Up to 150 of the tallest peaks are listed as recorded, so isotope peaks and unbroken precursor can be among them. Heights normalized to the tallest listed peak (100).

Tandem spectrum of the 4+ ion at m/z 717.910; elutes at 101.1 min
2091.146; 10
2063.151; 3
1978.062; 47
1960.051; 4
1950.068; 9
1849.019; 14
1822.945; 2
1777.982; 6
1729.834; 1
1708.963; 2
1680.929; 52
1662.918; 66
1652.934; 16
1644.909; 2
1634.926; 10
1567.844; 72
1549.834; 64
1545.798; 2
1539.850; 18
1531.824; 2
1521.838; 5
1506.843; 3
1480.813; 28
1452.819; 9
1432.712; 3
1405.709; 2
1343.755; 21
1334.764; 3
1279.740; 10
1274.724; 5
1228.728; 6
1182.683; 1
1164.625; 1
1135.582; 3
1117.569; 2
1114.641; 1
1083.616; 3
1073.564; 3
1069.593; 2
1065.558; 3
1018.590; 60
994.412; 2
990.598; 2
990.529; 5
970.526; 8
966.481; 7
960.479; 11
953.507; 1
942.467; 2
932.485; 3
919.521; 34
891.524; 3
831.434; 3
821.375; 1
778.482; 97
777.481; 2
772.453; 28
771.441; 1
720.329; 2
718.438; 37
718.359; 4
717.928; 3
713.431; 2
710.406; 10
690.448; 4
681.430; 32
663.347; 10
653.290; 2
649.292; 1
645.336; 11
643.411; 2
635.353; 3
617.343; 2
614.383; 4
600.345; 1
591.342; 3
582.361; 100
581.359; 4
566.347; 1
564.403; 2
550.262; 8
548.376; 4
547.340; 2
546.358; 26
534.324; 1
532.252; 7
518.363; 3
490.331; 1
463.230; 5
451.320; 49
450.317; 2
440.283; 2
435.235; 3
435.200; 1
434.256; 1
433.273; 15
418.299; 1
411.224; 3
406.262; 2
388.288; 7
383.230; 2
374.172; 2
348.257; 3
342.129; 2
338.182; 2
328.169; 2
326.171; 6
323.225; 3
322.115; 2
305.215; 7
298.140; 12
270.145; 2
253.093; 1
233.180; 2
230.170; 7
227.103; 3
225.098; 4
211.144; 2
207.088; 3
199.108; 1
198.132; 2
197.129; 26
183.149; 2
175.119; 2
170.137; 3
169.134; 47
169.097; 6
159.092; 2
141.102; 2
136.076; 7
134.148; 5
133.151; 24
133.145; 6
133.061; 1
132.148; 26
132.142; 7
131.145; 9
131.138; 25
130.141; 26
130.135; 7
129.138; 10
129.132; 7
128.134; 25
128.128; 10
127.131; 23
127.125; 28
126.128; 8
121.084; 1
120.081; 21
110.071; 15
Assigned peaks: H immonium = 110.071, F immonium = 120.081, F immonium 13C = 121.084, tag reporter = 126.128, tag reporter = 127.125, tag reporter = 127.131, tag reporter = 128.128, tag reporter = 128.134, tag reporter = 129.132, tag reporter = 129.138, tag reporter = 130.135, tag reporter = 130.141, tag reporter = 131.138, tag reporter = 131.145, tag reporter = 132.142, tag reporter = 132.148, tag reporter = 133.145, tag reporter = 133.151, tag reporter = 134.148, int PA-CO = 141.102, int PA = 169.097, int VP-CO = 169.134, int VP-CO 13C = 170.137, int LP-CO = 183.149, int VP = 197.129, int VP 13C = 198.132, int PE-CO = 199.108, int HS-H2O = 207.088, int LP = 211.144, int HS = 225.098, int PE = 227.103, int DH = 253.093, int PAE = 298.140, intact tag = 305.215, int PLD = 326.171, int PVM = 328.169, int HSI = 338.182, int PEF = 374.172, int IPAE = 411.224, b1 = 433.273, int HSIP = 435.235, y1 = 451.320, int PLDH = 463.230, a2 = 518.363, b2 = 546.358, int PLDHS = 550.262, y2 = 582.361, b3 = 643.411, int PLDHSI = 663.347, y3 = 681.430, b4 = 772.453, y4 = 778.482, a5 = 891.524, b5 = 919.521, a6 = 990.598, b6 = 1018.590, b8 = 1228.728, b9 = 1343.755, a10 = 1452.819, b10 = 1480.813, a11 = 1539.850, b11-H2O = 1549.834, b11 = 1567.844, a12 = 1652.934, b12-H2O = 1662.918, b12 = 1680.929, b13 = 1777.982, b14 = 1849.019, a15 = 1950.068, b15-H2O = 1960.051, b15 = 1978.062, a16 = 2063.151, b16 = 2091.146
Proposed sequence: [TMTpro]-QLPEFVPLDHSIPAEIPVMK[TMTpro] (99%)
Mods: a TMTpro tag on the N-terminus and a TMTpro tag on K20
Elemental formula: C121[13C]14H216N26[15N]4O35S
Theoretical neutral mass: 2867.6116 Da
Explained intensity: 82%
Backbone bonds with an ion: 18 of 19
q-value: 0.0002
Protein match: Mitochondrial ribosomal protein S30 (Mrps30, A0A8I6AUY4)
Neutral mass: 2867.611 Da
Stretches of unproven order: P7-L8

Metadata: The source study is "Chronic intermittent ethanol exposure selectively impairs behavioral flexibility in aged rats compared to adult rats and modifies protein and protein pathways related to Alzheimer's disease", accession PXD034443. The sample comes from Rattus norvegicus. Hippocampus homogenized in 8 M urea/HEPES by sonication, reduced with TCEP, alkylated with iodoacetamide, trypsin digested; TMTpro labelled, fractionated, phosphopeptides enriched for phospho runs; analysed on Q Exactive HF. Proteins were cut into peptides with trypsin. The spectra were recorded on Q Exactive HF.